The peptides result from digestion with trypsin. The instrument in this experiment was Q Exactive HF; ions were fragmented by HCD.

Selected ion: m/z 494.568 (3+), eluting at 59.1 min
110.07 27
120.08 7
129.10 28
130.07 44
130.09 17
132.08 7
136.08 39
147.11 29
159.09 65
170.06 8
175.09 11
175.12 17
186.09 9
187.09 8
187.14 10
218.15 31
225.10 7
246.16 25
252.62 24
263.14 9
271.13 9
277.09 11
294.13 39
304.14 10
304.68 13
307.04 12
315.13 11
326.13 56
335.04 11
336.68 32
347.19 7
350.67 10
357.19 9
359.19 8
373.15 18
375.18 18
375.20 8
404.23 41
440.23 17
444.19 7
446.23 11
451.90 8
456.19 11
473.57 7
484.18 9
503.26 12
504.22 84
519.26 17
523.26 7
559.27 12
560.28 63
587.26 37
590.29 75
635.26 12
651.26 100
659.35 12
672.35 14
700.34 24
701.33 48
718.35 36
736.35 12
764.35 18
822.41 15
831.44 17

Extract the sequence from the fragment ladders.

A neutral mass of 1480.682 Da follows from the precursor at m/z 494.568 with charge 3+.

The y ions, taken from the C-terminus, build up from water plus a proton (19.018):
y1 147.11: +128.09 = K
y2 218.15: +71.04 = A
y3 404.23: +186.08 = W
y4 519.26: +115.03 = D
y5 590.29: +71.03 = A
y6 718.35: +128.06 = Q
y7 831.44: +113.09 = L/I
Subtract the last y ion from the whole peptide (MH+): 650.25 = a stretch of undetermined residues

b ladder (N-terminus first), start = proton (1.007):
b2 304.14: +303.13 = a gap, perhaps M(+15.99) + R
b3 375.18: +71.04 = A
b4 504.22: +129.04 = E
b5 651.26: +147.04 = M(+15.99)
b6 764.35: +113.09 = L/I

These steps get as far as [303.13]AEM[Oxidation]LQADWAK, leaving the gaps open. Mass does not tell L from I, so L stands for either.

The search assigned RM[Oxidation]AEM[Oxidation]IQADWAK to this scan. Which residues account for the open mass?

303.13: RM[Oxidation], 303.137 by calculation
Whole peptide: calculated 1480.680 Da, measured 1480.682.

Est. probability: 0.99
Labelled peaks: y1-H2O (129.10), y1-NH3 (130.09), y1 (147.11), imm. W (159.09), y2 (218.15), b4^2 (252.62), internal EM[Oxidation] (277.09), b2 (304.14), internal QAD (315.13), b5^2 (326.13), a3 (347.19), y6-H2O^2 (350.67), internal ADW (373.15), b3 (375.18), y3 (404.23), b4-CH4SO (440.23), internal ADWA (444.19), b4 (504.22), y4 (519.26), b5-CH4SO (587.26), y5 (590.29), b5 (651.26), y6-H2O (700.34), y6-NH3 (701.33), y6 (718.35), a6 (736.35), b6 (764.35), y7 (831.44)